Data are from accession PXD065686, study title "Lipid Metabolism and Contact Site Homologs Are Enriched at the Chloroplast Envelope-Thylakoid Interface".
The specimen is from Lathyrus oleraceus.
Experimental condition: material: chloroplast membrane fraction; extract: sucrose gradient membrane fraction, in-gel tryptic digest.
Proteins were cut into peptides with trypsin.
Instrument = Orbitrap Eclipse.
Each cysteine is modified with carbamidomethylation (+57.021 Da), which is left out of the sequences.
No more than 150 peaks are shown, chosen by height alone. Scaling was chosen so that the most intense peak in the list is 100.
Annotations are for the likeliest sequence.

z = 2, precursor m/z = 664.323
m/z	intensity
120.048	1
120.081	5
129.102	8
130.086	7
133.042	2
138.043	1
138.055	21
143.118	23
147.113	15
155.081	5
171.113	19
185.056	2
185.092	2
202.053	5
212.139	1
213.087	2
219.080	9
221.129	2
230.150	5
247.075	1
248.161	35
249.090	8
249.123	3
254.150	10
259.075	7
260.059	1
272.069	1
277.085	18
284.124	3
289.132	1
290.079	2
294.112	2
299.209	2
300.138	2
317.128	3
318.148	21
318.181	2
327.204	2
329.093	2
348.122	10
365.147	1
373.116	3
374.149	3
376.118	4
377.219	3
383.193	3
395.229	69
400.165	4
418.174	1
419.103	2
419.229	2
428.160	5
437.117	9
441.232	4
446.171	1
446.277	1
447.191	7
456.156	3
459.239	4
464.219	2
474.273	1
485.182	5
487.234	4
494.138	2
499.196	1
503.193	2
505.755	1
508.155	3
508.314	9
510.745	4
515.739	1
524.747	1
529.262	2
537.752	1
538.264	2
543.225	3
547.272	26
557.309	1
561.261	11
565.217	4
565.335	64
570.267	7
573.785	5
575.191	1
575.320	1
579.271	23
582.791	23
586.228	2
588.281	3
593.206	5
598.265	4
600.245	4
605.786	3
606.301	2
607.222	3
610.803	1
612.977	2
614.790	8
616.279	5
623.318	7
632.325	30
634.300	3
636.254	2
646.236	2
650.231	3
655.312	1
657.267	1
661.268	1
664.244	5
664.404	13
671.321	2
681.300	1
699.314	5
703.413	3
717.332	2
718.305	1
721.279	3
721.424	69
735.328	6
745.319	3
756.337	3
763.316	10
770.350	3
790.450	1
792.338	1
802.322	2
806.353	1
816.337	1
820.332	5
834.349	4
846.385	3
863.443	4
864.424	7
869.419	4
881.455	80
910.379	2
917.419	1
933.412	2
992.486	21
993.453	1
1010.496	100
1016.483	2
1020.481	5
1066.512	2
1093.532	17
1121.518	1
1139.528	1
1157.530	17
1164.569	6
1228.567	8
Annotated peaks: y1 +K = 147.113, y2 +T = 248.161, y3 +F = 395.229, y4 +I = 508.314, y5 +G = 565.335, y7 +GV = 721.424, y8 +C = 881.455, y8 2+ = 441.232, y9 +E = 1010.496, y9 2+ = 505.755, y10 +M[Oxidation] = 1157.530, y10 2+ = 579.271, y11 +A = 1228.567, y11 2+ = 614.790, b2 +VA = 171.113, b3 +M[Oxidation] = 318.148, b4 +E = 447.191, b5 +C = 607.222, b7 +GV = 763.316, b8 +G = 820.332, b9 +I = 933.412, y1-H2O = 129.102, y1-NH3 = 130.086, y2-H2O = 230.150, y3-H2O = 377.219, y7-H2O = 703.413, y8-H2O = 863.443, y8-NH3 = 864.424, y9-H2O = 992.486, y10-CH4SO = 1093.532, y10-H2O = 1139.528, y10-CH4SO 2+ = 547.272, y10-H2O 2+ = 570.267, y11-CH4SO = 1164.569, y11-CH4SO 2+ = 582.791, y11-H2O 2+ = 605.786, b3-CH4SO = 254.150, b3-H2O = 300.138, b4-CH4SO = 383.193, b5-CH4SO = 543.225, b6-CH4SO = 600.245, b6-H2O = 646.236, b7-CH4SO = 699.314, b8-CH4SO = 756.337, b8-H2O = 802.322, b9-CH4SO = 869.419, b10-CH4SO = 1016.483, a2 = 143.118, a8 = 792.338, p-CH4SO 2+ = 632.325, p-H2O 2+ = 655.312, AM[Oxidation] internal = 219.080, FT-CO internal = 221.129, M[Oxidation]E-CO internal = 249.090, FT internal = 249.123, M[Oxidation]E-H2O internal = 259.075, EC-H2O internal = 272.069, M[Oxidation]E internal = 277.085, EC internal = 290.079, CGV internal = 317.128, GIF internal = 318.181, GVGI internal = 327.204, AM[Oxidation]E internal = 348.122, CGVG internal = 374.149, M[Oxidation]EC-H2O internal = 419.103, GIFT internal = 419.229, M[Oxidation]EC internal = 437.117, ECGV internal = 446.171, M[Oxidation]ECG internal = 494.138, AM[Oxidation]EC internal = 508.155, immonium F = 120.081, immonium C(cam) = 133.042
ID: VAM[Oxidation]ECGVGIFTK (99%)
Modified residues: oxidation on M3
Chemical formula: C57H94N14O18S2
Calculated monoisotopic mass: 1326.6312 Da
Explained intensity: 80%
Bonds covered: 10 of 11
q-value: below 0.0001
Source protein: Protein RETICULATA-RELATED 4 (KIW84_074924, A0A9D5A168)
Location: 165-176
Precursor neutral mass: 1326.631 Da
Residues whose order the peaks leave open: G6-V7